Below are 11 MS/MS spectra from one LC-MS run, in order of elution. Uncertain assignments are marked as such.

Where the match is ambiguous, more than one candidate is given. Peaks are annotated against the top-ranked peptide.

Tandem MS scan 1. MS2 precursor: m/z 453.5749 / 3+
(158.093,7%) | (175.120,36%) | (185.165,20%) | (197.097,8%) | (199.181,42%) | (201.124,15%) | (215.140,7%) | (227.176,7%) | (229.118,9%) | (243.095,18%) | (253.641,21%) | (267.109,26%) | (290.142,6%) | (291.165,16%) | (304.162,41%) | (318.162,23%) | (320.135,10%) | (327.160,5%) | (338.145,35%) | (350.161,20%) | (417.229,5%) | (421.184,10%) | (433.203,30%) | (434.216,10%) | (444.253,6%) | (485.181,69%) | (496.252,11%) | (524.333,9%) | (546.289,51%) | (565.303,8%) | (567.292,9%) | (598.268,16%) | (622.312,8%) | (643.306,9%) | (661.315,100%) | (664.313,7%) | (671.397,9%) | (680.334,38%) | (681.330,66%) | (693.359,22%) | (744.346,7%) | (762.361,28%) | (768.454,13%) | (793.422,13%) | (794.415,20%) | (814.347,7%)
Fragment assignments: 661.315 [y5] | 546.289 [y4] | 304.162 [y2] | 175.120 [y1] | 433.203 [y3] | 643.306 [y5-18] | 158.093 [y1-17]
Ranking:
1) LRPLMSDLEER (90%)

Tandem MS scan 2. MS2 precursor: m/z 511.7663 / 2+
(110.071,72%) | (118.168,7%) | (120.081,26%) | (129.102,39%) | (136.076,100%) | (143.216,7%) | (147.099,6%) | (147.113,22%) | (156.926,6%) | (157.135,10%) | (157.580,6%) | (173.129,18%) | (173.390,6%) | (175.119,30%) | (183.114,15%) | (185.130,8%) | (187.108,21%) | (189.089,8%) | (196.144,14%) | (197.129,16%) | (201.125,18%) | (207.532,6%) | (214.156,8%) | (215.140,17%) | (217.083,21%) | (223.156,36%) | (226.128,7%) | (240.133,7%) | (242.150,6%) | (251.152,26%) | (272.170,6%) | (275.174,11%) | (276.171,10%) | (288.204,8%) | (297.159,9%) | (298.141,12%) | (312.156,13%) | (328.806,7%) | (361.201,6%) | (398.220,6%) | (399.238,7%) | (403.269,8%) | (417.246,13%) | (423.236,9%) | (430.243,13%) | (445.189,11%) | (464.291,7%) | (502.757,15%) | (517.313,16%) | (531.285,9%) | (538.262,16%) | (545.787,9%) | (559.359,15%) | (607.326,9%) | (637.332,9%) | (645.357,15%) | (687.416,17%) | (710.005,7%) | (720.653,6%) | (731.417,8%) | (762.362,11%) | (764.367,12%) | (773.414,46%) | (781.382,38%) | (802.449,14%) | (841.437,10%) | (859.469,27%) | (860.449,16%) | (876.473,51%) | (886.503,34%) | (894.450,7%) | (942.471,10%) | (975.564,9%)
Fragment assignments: 781.382 [y7] | 175.119 [y1] | 120.081 [immonium F] | 538.262 [y4] | 502.757 [precursor-18^2] | 637.332 [y5] | 423.236 [y3] | 214.156 [a2] | 242.150 [b2]
Ranking:
1) QIGSVDTFR (75%)
Looks chimeric with: HLQIDIER, charge 2, m/z 512.28; its peaks: 251.152 [b2] | 417.246 [y3] | 645.357 [y5] | 773.414 [y6] | 886.503 [y7]

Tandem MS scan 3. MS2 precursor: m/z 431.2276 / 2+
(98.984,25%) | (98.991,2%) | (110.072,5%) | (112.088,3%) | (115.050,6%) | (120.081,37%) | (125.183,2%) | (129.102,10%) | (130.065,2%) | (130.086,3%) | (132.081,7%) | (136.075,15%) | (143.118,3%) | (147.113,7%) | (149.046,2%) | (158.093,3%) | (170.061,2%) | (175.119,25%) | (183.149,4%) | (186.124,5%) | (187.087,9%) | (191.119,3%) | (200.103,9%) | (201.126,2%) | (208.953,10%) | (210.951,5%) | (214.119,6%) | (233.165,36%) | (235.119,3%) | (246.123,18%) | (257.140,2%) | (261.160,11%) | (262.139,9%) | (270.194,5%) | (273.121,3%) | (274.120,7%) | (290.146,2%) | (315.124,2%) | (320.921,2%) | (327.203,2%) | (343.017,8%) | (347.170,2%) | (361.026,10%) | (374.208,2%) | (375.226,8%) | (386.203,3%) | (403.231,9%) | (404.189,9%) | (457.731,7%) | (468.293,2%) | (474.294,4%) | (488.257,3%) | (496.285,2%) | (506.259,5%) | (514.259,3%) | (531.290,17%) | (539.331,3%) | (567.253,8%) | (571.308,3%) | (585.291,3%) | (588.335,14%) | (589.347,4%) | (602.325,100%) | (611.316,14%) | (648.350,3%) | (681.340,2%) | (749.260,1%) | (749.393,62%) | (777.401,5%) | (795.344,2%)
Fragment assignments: 246.123 [a2] | 588.335 [y5] | 129.102 [y1-18] | 262.139 [y2] | 375.226 [y3] | 147.113 [y1] | 274.120 [b2] | 474.294 [y4] | 130.086 [y1-17] | 571.308 [y5-17]
Ranking:
1) SWNVIDK (85%)
Looks chimeric with: RLPEDLYNDR, charge 3, m/z 430.89; its peaks: 175.119 [y1] | 270.194 [b2] | 290.146 [y2] | 404.189 [y3] | 496.285 [b4] | 567.253 [y4] | 611.316 [b5]

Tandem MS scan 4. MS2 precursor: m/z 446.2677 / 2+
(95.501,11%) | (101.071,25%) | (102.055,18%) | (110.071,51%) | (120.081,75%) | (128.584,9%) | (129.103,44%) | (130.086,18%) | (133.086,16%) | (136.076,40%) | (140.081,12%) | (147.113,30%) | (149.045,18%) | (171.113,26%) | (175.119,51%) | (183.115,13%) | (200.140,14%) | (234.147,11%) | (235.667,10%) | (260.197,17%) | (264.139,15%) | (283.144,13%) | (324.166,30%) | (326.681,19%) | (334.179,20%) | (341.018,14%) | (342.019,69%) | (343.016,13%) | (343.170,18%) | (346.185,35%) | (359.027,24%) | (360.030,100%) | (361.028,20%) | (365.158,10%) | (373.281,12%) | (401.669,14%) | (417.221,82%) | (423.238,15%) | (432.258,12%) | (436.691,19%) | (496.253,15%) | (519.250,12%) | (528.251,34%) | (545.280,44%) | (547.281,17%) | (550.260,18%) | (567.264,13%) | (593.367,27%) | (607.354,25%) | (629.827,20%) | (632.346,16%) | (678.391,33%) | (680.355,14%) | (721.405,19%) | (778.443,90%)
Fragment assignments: 778.443 [y7] | 129.103 [y1-18] | 136.076 [immonium Y] | 147.113 [y1] | 593.367 [y5] | 171.113 [b2] | 101.071 [immonium Q] | 130.086 [y1-17] | 260.197 [y2] | 632.346 [b6] | 373.281 [y3] | 519.250 [b5]
Ranking:
1) IGQGYLIK (90%)

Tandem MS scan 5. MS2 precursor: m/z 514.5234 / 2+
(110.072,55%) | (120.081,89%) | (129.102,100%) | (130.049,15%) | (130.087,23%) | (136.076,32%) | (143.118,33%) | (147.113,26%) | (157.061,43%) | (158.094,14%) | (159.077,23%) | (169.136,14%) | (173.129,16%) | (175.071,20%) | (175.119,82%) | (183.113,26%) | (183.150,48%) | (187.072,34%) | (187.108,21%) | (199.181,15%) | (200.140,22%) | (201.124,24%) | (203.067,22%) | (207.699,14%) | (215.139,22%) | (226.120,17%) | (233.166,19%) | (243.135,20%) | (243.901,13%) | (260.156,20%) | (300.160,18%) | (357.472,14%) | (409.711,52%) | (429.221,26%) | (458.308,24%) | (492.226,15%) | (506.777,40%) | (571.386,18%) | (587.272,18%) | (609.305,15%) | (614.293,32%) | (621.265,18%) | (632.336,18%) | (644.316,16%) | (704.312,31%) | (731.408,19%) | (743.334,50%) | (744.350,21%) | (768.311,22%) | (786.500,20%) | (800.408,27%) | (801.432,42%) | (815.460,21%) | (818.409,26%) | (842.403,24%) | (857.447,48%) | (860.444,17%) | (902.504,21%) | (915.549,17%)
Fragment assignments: no ion series assigned
Ranking: none found

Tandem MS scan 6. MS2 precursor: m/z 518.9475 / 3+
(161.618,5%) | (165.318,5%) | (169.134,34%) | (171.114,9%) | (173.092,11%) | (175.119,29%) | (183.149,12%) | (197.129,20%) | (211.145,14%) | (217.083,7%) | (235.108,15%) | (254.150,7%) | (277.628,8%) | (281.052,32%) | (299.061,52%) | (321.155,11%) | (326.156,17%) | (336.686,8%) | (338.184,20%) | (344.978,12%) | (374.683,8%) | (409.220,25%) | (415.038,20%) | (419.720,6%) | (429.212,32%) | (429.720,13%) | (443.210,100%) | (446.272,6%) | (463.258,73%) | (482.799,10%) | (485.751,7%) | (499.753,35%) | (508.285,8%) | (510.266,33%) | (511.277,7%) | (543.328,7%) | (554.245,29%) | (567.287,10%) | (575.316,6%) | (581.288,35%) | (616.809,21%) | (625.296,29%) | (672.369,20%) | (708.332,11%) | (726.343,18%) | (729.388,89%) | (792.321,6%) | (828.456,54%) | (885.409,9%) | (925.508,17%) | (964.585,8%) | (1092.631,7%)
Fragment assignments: 175.119 [y1] | 235.108 [a2] | 482.799 [y9^2] | 964.585 [y9] | 543.328 [y5] | 1092.631 [y10] | 446.272 [y4]
Ranking:
1) DFEAQPPVKPGLTR (60%)
Looks chimeric with: RHEMPPHIYAITDTAYR, charge 4, m/z 518.51; its peaks: 338.184 [y2] | 409.220 [y3] | 510.266 [y4] | 625.296 [y5] | 726.343 [y6] | 885.409 [b7]

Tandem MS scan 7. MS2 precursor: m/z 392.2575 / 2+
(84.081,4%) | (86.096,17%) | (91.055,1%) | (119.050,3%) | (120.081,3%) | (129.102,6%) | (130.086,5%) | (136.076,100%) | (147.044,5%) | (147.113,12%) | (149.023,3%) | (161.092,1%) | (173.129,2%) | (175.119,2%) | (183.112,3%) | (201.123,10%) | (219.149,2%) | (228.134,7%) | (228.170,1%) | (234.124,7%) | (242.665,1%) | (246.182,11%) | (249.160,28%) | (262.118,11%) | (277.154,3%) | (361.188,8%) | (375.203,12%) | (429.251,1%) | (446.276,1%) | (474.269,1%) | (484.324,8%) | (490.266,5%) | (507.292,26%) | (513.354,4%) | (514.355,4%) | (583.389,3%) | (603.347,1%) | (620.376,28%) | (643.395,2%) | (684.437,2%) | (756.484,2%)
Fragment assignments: 86.096 [immonium L/I] | 201.123 [b2] | 484.324 [y4] | 183.112 [b2-18] | 583.389 [y5] | 175.119 [y1] | 173.129 [a2] | 684.437 [y6] | 242.665 [y4^2]
Ranking:
1) VTVPLVR (70%)

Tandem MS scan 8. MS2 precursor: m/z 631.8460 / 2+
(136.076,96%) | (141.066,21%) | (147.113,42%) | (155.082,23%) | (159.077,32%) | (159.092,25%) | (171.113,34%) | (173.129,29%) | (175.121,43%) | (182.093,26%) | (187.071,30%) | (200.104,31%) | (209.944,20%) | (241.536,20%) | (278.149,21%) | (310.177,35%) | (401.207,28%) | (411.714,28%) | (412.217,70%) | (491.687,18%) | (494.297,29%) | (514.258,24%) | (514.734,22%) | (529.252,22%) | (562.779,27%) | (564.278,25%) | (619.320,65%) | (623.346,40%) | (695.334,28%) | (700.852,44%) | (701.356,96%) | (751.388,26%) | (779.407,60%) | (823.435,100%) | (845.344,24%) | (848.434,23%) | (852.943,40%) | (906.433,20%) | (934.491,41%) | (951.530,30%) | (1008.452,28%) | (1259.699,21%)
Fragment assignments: no ion series assigned
Ranking: not identified

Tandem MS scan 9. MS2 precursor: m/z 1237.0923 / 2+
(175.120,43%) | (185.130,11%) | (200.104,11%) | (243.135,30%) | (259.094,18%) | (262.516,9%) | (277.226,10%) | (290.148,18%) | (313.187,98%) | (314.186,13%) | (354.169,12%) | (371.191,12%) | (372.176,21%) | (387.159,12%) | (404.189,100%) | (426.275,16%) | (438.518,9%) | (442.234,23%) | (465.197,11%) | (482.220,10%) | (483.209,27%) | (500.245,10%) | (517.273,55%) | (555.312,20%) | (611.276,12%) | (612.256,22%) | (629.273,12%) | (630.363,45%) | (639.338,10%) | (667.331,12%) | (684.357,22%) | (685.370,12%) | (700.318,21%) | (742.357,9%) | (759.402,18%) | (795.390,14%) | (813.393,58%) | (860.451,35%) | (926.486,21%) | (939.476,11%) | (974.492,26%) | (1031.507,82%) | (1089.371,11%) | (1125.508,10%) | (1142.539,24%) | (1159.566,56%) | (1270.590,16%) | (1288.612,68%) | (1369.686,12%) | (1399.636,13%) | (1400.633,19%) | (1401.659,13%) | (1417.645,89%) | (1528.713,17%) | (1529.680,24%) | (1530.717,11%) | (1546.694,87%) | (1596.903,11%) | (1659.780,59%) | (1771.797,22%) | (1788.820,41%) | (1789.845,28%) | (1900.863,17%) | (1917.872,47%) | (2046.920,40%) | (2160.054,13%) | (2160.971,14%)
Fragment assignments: no ion series assigned
Ranking: none found

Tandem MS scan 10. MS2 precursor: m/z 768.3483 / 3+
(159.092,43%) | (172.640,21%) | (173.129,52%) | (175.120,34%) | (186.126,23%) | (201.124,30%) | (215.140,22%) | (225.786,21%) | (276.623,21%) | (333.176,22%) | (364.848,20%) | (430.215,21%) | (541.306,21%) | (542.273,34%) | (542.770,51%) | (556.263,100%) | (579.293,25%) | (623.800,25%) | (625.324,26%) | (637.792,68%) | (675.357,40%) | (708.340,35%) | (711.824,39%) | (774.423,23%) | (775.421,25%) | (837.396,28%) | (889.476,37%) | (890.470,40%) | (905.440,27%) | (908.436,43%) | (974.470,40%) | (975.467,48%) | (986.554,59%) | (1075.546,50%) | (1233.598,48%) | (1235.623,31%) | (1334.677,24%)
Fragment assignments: 908.436 [y8] | 708.340 [b7] | 837.396 [y7] | 579.293 [b6] | 333.176 [y3]
Ranking:
1) VAAHEAEEESDNIAEDFLEGK (90%)

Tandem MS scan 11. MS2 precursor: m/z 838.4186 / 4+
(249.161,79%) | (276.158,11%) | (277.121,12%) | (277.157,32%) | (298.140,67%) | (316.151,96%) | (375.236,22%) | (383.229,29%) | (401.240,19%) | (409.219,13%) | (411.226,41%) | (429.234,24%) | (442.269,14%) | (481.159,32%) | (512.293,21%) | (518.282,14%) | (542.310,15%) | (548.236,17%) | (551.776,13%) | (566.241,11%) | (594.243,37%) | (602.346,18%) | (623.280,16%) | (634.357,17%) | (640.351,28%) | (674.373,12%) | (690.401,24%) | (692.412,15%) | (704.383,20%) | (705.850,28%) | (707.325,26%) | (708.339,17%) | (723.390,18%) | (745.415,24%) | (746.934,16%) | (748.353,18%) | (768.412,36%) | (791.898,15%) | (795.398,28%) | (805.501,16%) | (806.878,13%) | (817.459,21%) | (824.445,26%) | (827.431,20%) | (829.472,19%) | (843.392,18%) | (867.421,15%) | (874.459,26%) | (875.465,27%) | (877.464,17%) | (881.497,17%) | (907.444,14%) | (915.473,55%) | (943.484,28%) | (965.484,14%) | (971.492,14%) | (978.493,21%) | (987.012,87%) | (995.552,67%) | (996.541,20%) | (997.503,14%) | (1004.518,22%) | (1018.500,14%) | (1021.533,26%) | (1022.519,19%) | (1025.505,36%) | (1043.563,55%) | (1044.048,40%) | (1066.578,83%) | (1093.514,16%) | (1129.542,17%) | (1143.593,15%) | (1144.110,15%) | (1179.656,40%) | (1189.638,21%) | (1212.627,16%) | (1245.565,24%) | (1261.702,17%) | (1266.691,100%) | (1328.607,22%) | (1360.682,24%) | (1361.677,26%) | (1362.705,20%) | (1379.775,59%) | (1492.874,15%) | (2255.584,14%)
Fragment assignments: 249.161 [a2] | 915.473 [y16^2] | 1025.505 [y27^3] | 277.157 [b2] | 1189.638 [y10] | 817.459 [y7] | 704.383 [y6] | 518.282 [y4] | 276.158 [y2]
Ranking:
1) YLPELM(+15.99)AEKDSLDPSFTHAMQLLSVEIEK (85%)

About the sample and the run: Species of origin: Mus musculus. Digestion was done with trypsin. Instrument: Orbitrap Exploris 480; fragmentation: HCD.